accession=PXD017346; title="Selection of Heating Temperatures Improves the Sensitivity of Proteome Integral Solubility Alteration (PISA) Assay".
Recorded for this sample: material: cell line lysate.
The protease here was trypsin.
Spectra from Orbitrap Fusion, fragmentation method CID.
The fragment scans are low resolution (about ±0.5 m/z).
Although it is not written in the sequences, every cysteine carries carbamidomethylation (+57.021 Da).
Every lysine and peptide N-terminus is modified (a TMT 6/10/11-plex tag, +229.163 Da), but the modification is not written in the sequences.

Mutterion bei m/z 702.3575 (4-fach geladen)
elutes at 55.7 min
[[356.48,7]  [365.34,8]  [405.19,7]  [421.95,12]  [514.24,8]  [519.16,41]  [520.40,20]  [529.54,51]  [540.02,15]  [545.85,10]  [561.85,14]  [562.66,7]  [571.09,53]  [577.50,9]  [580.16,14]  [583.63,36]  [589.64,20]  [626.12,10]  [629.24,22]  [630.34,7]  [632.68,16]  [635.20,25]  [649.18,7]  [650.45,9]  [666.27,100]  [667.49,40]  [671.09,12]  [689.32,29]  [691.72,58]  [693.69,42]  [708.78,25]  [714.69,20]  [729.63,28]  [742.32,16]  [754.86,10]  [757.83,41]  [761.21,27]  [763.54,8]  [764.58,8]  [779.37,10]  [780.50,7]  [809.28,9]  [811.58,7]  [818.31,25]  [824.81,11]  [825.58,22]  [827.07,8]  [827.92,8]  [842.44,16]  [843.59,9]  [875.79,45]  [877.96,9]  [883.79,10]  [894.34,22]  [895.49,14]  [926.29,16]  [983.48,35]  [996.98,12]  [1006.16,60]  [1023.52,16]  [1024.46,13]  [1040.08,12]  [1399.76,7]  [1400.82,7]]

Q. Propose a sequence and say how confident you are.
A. NVNTALNTTQIPSSIEDIFNDDR [very strong, 99%]

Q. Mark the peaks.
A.
b5++ 365.34
y3+ 405.19
y4+ 519.16
y5-NH3+ 649.18
y5+ 666.27
y13++ or y6-H2O+ 761.21
y6+ 779.37
y14++ 824.81
b14-H2O++ 827.07
b6+ 842.44
b6+ isotope 843.59
y15++ 875.79
y7+ 894.34
y7+ isotope 895.49
y16++ 926.29
y8+ 1023.52
y8+ isotope 1024.46
b11+ 1399.76
b11+ isotope 1400.82

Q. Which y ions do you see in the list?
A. y3, y4, y5, y6, y7, y8, y14, y15 and y16.

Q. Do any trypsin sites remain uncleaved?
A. Count: 0.

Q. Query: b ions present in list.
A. b5, b6 and b11.